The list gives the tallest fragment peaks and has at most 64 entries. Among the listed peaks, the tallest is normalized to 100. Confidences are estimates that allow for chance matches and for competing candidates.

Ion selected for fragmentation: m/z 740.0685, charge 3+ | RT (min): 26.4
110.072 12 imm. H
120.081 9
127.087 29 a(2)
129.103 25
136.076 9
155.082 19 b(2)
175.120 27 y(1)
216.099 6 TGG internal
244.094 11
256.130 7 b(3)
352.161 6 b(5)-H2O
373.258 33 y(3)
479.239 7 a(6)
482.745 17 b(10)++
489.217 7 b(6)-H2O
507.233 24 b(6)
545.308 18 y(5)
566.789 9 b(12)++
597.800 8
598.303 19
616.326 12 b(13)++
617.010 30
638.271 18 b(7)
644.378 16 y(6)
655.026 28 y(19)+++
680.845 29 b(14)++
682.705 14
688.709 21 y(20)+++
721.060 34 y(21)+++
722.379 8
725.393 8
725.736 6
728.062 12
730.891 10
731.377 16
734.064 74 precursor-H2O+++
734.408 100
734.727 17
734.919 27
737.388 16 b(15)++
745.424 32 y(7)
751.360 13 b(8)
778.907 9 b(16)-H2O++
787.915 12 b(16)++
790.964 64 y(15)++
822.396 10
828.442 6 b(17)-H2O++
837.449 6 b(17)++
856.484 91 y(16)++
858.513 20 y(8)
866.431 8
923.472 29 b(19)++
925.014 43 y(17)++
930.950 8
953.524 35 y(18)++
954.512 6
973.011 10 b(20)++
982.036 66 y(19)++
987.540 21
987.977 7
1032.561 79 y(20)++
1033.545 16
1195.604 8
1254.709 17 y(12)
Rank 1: GPTGGHMLGRPAVEITVGDVVR (firm)
Mods: none; Precursor mass error: +6.7 ppm; Explained intensity: 71%; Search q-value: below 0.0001; Protein: Transcriptional regulator, rrf2 protein, putative (DVU_0269, Q72FE5); Taxon: Nitratidesulfovibrio vulgaris; Precursor neutral mass: 2217.184 Da

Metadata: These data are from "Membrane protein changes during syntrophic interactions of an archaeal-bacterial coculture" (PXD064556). Species in the dataset: Nitratidesulfovibrio vulgaris str. Hildenborough and Methanococcus maripaludis S2. The proteins were cleaved with trypsin. The instrument was Orbitrap Exploris 480, and the fragmentation method was HCD.